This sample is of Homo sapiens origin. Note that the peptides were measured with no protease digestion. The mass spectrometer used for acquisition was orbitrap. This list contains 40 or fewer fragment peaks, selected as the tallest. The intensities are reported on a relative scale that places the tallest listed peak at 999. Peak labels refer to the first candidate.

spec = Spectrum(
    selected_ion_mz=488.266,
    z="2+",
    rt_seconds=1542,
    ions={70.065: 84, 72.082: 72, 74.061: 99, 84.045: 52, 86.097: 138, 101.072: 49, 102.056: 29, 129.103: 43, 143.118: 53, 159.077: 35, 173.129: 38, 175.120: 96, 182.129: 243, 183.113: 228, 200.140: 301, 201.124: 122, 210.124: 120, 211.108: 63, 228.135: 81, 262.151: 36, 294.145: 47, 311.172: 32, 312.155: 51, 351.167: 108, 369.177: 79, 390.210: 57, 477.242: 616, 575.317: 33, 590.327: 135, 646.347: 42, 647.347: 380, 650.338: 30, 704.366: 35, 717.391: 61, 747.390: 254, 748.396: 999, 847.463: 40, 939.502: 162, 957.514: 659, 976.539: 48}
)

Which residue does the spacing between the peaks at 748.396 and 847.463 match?
The observed gap, 99.067, agrees with the residue mass of valine (V), 99.068.

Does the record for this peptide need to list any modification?
No modification to report.

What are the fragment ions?
| m/z | ion |
|---|---|
| 175.12 | y1 |
| 262.15 | y2 |
| 390.21 | y3 |
| 477.24 | y4 |
| 590.33 | y5 |
| 647.35 | y6 |
| 748.40 | y7 |
| 847.46 | y8 |
| 228.14 | b2 |
| 210.12 | b2-18 |
| 211.11 | b2-17 |
| 311.17 | b3-18 |
| 312.16 | b3-17 |
| 369.18 | b4-17 |
| 101.07 | a1 |
| 200.14 | a2 |
| 159.08 | int. TG |
| 173.13 | int. VT-28 |
| 183.11 | int. VT-18 |
| 201.12 | int. VT |
| 72.08 | V immonium |
| 74.06 | T immonium |
| 84.05 | Q-17 immonium |
| 86.10 | L/I immonium |

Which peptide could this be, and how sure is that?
{"QVTGISQSR": "99%"}